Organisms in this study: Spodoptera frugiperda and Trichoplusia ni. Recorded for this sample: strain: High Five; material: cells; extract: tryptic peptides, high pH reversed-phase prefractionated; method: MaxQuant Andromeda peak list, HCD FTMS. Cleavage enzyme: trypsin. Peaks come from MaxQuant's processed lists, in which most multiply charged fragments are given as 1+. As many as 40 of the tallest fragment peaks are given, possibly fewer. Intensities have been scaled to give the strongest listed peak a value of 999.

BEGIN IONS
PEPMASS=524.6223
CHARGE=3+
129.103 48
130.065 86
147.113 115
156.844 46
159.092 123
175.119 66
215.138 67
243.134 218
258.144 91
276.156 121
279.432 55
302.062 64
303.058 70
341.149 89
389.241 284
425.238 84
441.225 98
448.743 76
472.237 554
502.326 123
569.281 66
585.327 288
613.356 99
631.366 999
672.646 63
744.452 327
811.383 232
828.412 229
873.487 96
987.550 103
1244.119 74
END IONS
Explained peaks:
147.113 → y1
276.156 → y2
389.241 → y3
502.326 → y4
631.366 → y5
744.452 → y6
873.487 → y7
987.550 → y8
472.237 → b4
585.327 → b5
828.412 → b7
129.103 → y1-H2O
258.144 → y2-H2O
613.356 → y5-H2O
341.149 → b3-H2O
811.383 → b7-NH3
215.138 → internal-EI-CO
243.134 → internal-EI
Proposed sequence: KN(+0.98)DILNEIELLEK
Est. probability: 95%
PTMs: deamidation on N2 | Formula: C69H118N16O25 | Share of listed intensity explained: 81% | Backbone bonds with an ion: 9 of 12 | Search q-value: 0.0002 | Protein's organism: Trichoplusia ni | Observed mass: 1570.845 Da | Residues the ladder does not order: K1-I4